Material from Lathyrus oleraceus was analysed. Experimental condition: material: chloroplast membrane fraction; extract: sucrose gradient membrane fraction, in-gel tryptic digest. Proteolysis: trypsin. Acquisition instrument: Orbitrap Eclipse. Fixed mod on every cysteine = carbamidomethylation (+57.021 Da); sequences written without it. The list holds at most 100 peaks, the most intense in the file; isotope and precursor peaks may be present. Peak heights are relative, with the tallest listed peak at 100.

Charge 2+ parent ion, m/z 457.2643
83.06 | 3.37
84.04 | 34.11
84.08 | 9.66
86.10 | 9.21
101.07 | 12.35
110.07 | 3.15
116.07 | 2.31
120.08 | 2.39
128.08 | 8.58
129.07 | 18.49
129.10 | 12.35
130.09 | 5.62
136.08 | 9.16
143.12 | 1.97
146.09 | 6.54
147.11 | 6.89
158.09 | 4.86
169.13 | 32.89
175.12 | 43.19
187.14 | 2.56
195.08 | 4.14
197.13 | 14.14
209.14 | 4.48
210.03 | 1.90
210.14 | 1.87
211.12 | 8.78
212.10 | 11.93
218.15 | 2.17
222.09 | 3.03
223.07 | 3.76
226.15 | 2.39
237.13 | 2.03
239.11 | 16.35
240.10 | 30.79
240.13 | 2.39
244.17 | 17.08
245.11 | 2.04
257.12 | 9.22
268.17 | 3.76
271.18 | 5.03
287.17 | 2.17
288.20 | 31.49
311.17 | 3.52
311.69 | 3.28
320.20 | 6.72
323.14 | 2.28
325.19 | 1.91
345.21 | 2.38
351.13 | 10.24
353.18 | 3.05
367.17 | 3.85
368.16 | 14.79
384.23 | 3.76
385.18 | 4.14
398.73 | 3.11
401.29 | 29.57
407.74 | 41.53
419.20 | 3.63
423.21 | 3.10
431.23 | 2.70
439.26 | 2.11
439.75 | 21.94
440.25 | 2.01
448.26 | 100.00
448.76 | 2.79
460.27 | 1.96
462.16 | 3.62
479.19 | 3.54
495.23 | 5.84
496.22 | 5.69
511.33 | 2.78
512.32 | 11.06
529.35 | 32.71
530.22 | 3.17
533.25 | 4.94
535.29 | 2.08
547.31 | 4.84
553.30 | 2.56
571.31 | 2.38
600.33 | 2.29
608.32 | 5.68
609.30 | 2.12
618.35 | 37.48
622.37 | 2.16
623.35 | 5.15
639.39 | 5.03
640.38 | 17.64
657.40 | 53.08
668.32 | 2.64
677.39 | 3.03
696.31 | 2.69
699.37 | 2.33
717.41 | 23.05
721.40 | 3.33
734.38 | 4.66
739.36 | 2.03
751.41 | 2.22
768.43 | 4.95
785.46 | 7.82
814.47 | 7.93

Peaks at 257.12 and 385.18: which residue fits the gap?
The difference is 128.06, which corresponds to glutamine (Q), residue mass 128.06.

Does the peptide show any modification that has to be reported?
None to report.

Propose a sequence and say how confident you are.
QQQQLLR (high)

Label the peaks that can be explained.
[(448.26, "precursor-H2O++"), (657.40, "y5"), (175.12, "y1"), (84.04, "imm(Q-NH3)"), (529.35, "y4"), (288.20, "y2"), (240.10, "b2-NH3"), (401.29, "y3"), (640.38, "y5-NH3"), (239.11, "b2-H2O"), (368.16, "b3-NH3"), (101.07, "a1"), (512.32, "y4-NH3"), (257.12, "b2"), (86.10, "imm(L/I)"), (785.46, "y6"), (495.23, "b4-H2O"), (496.22, "b4-NH3"), (608.32, "b5-H2O"), (271.18, "y2-NH3"), (768.43, "y6-NH3"), (158.09, "y1-NH3"), (385.18, "b3"), (367.17, "b3-H2O"), (721.40, "b6-H2O"), (511.33, "y4-H2O"), (609.30, "b5-NH3")]